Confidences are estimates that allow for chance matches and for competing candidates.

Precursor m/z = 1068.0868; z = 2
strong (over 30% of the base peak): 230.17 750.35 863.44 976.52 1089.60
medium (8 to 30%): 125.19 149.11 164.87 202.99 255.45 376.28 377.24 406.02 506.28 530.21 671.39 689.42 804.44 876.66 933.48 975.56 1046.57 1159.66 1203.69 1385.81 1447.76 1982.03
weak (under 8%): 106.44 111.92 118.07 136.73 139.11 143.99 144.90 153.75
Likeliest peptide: [TMT6plex]-FEEDLLLLEDQNAK[TMT6plex]
Match probability: 99%
Close rivals: -
Precursor mass error: +1.3 ppm
Matched intensity: 68%
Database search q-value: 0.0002
Source protein: Myosin heavy chain 14 (MYH14, A0A8C0SH75)
Measured neutral mass: 2134.159 Da
Peak identities: cleaved tag 230.17; y1 376.28; b1 377.24; b2 506.28; y4 689.42; b4 750.35; y5 804.44; b5 863.44; y6 933.48; b6 976.52; y7 1046.57; b7 1089.60; y8 1159.66

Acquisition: Biological source: Canis lupus familiaris. Enzyme used for proteolysis: trypsin. Note that the instrument was Orbitrap Fusion Lumos.